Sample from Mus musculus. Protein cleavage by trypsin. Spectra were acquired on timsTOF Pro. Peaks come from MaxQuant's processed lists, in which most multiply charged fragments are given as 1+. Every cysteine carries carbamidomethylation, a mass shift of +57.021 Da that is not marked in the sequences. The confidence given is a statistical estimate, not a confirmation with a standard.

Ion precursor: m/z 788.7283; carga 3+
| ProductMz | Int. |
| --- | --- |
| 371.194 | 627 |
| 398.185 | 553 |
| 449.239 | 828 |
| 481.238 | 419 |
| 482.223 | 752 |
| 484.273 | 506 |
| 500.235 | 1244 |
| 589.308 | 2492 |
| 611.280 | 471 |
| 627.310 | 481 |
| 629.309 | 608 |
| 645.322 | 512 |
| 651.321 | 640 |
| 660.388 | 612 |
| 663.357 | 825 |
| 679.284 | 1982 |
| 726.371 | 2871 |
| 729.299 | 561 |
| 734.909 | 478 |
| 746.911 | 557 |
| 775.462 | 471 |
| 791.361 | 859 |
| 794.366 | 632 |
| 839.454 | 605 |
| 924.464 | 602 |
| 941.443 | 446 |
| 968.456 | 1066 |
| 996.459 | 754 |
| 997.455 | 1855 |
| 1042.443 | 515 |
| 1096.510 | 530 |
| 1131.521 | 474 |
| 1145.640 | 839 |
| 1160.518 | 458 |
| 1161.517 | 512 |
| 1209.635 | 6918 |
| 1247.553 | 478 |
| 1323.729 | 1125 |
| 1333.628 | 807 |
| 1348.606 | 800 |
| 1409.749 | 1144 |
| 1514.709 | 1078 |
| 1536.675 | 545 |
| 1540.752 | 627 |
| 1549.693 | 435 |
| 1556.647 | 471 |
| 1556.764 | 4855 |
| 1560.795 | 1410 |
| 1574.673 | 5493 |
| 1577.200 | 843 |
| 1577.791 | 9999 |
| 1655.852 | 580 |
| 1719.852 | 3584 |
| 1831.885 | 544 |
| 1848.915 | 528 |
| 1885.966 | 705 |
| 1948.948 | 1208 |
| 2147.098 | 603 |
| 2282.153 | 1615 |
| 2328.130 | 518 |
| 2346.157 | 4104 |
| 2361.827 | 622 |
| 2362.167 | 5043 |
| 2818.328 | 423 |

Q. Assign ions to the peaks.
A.
y5: 589.308
y6 +H: 726.371
y7 +I: 839.454
y11: 1209.635
y13 +SI: 1409.749
y14 +M(+15.99): 1556.764
y15 +Y: 1719.852
y16 2+ +Q: 924.464
y17 +T: 1948.948
b6: 645.322
b9 +YM(+15.99)S: 1042.443
y11-CH4SO: 1145.640
y15-CH4SO: 1655.852
b5-NH3: 500.235
b6-H2O: 627.310
b7-NH3: 791.361
int. PSSVI: 484.273

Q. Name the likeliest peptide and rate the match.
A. QSSLTQYM(+15.99)SIPSSVIHPAM(+15.99)VR
Estimated confidence: high
Other possibilities: nothing close

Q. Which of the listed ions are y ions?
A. y5, y6, y7, y11, y13, y14, y15, y16 and y17.